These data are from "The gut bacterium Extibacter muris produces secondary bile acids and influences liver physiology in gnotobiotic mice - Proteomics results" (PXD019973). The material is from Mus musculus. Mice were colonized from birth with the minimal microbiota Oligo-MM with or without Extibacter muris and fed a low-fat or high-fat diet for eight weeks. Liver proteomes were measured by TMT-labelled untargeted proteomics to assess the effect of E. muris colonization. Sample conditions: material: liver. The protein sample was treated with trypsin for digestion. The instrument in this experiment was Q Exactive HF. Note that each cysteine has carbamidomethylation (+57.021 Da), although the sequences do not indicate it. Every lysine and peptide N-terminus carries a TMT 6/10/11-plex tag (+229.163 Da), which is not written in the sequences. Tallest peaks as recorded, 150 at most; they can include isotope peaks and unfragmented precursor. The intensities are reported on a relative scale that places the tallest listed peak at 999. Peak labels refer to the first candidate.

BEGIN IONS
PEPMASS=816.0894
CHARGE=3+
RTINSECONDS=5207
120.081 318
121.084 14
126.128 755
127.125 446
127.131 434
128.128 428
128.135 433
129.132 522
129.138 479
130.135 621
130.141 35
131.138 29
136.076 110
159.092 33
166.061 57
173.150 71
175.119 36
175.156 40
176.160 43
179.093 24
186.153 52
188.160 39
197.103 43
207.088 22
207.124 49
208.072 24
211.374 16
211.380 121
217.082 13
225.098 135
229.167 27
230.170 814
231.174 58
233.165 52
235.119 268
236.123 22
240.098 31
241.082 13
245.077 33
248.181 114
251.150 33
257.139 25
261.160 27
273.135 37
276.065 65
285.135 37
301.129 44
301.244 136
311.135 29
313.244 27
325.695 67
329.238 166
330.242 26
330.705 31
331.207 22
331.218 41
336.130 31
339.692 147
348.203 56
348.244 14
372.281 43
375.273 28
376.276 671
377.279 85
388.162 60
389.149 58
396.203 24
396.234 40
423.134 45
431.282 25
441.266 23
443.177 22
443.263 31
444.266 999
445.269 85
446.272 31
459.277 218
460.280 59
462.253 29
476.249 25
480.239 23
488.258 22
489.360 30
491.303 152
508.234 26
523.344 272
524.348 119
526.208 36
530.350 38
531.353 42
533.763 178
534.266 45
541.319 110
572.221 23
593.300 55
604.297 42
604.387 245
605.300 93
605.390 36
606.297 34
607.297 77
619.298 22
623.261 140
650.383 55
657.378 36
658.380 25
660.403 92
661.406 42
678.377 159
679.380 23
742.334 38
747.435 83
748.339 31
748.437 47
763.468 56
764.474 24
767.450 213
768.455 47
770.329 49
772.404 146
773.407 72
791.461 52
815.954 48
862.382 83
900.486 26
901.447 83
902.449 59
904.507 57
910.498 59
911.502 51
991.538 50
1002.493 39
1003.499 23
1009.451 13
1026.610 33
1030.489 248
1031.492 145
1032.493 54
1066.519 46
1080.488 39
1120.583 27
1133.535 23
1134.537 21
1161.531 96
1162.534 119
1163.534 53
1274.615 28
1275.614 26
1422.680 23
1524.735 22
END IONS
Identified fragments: 120.081 = imm. F, 121.084 = imm. F iso1, 126.128 = reporter, 127.125 = reporter, 127.131 = reporter, 128.128 = reporter, 128.135 = reporter, 129.132 = reporter, 129.138 = reporter, 130.135 = reporter, 130.141 = reporter, 131.138 = reporter, 136.076 = imm. Y, 197.103 = internal-SH-CO, 207.088 = internal-SH-H2O, 207.124 = internal-PH-CO, 217.082 = internal-ES, 225.098 = internal-SH, 230.170 = intact tag, 231.174 = intact tag iso1, 233.165 = internal-FL-CO, 235.119 = internal-PH, 236.123 = internal-PH iso1, 251.150 = internal-HL, 261.160 = internal-FL, 273.135 = internal-HY-CO, 276.065 = internal-CD, 301.129 = internal-HY, 301.244 = a1, 329.238 = b1, 330.242 = b1 iso1, 339.692 = b4++, 348.203 = internal-PHL, 376.276 = y1, 377.279 = y1 iso1, 388.162 = internal-SHY, 389.149 = internal-LCD, 396.234 = b5++, 423.134 = internal-CDF, 444.266 = b2, 445.269 = b2 iso1, 446.272 = b2 iso2, 476.249 = b6++, 491.303 = y2, 508.234 = internal-PHLC, 526.208 = internal-HLCD, 533.763 = b7++, 534.266 = b7++ iso1, 541.319 = b3, 604.387 = y3, 605.390 = y3 iso1, 607.297 = b8++, 623.261 = internal-PHLCD, 650.383 = a4, 678.377 = b4, 679.380 = b4 iso1, 763.468 = a5, 764.474 = a5 iso1, 767.450 = y4, 768.455 = y4 iso1, 770.329 = internal-PHLCDF, 791.461 = b5, 904.507 = y5, 991.538 = y6, 1066.519 = b7, 1120.583 = y7, 1524.735 = b11-H2O
Proposed sequence: VDPHLCDFLESHYLDK
Match probability: 0.99
Modifications: only the fixed ones
Bond coverage: 15 of 15
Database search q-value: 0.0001
Protein's organism: Mus musculus
Measured neutral mass: 2445.246 Da